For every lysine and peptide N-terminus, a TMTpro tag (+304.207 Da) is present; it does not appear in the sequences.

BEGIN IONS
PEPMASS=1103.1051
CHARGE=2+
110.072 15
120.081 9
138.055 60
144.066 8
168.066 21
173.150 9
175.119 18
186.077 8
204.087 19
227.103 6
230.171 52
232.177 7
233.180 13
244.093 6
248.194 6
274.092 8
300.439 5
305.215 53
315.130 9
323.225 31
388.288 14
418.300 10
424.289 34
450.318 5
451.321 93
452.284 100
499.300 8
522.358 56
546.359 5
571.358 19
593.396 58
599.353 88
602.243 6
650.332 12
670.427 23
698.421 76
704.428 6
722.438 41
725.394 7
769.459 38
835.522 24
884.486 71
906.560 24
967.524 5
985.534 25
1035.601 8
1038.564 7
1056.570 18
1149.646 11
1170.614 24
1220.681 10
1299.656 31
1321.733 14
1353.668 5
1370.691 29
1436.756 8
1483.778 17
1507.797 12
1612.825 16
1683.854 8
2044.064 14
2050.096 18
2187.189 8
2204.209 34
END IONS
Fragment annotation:
- y1, 451.32
- y2, 522.36
- y3, 593.40
- y4, 722.44
- y5, 835.52
- y6, 906.56
- y7, 1035.60
- y8, 1149.65
- y9, 1220.68
- y10, 1321.73
- y11, 1436.76
- y12, 1507.80
- b1, 452.28
- b2, 599.35
- b3, 698.42
- b4, 769.46
- b5, 884.49
- b6, 985.53
- b7, 1056.57
- b8, 1170.61
- b9, 1299.66
- b10, 1370.69
- b11, 1483.78
- b12, 1612.83
- b13, 1683.85
- y4-H2O, 704.43
- b6-H2O, 967.52
- b7-H2O, 1038.56
- b10-NH3, 1353.67
- a1, 424.29
- a2, 571.36
- a3, 670.43
- int(NE), 244.09
- int(ANE), 315.13
- imm. F, 120.08
- intact tag, 305.22
Match: FFVADTANEALEAAK
Match confidence: 99%
Competing matches: none in contention
Formula: C88[13C]14H159N19[15N]4O30
Calculated mass: 2204.1974 Da
Error: -0.8 ppm
Explained intensity: 72%
Backbone bonds with an ion: 14 of 14
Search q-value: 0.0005
Source protein: Succinate--CoA ligase [GDP-forming] subunit beta, mitochondrial (SUCLG2, Q96I99)
Protein positions: 59-73
Taxon: Homo sapiens
Residues whose order the peaks leave open: none

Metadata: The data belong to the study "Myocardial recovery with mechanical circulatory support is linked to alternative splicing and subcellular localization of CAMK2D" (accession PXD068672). Sample organism: Homo sapiens. SP3 digestion with Lys-C/trypsin, serial TiO2 then Fe-NTA phosphopeptide enrichment, TMTpro labelling, high-pH reversed-phase fractionation into 12 fractions, nanoLC C18 on Q Exactive HF-X, MS2 by HCD. Sample conditions: material: left ventricular myocardium. Digestion was done with trypsin. Instrument: Q Exactive HF-X. Where isotope peaks gave a fragment's charge, it was converted to its singly charged m/z.